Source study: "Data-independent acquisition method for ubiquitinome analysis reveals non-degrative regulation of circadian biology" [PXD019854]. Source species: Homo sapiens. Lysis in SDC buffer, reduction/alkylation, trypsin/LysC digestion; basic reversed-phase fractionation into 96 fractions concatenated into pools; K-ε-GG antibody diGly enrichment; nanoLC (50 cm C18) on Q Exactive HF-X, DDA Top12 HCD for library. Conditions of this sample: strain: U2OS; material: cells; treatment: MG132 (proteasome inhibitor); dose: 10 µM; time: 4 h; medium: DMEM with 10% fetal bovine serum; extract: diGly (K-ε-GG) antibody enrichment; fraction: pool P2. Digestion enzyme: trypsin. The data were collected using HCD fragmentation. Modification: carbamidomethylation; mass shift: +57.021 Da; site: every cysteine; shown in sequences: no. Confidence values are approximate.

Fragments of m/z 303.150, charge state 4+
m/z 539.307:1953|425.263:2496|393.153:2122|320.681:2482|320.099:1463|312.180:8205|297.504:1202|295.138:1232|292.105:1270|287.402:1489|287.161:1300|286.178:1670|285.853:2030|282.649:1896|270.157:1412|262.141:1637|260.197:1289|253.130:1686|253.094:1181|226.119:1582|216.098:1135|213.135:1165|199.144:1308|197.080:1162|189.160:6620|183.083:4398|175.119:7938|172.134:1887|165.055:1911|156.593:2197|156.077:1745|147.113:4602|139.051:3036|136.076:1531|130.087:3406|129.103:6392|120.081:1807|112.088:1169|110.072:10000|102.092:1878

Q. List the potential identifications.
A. M[Oxidation]GDHLTNLHR
Estimated probability: 99%
Alternatives: -

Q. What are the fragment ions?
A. [(110.072, "imm H"), (112.088, "imm R-NH3"), (156.593, "y2^2"), (175.119, "y1"), (213.135, "y3^2"), (270.157, "y4^2"), (297.504, "y7^3"), (312.180, "y2"), (320.681, "y5^2"), (393.153, "b4-CH4SO"), (425.263, "y3"), (539.307, "y4")]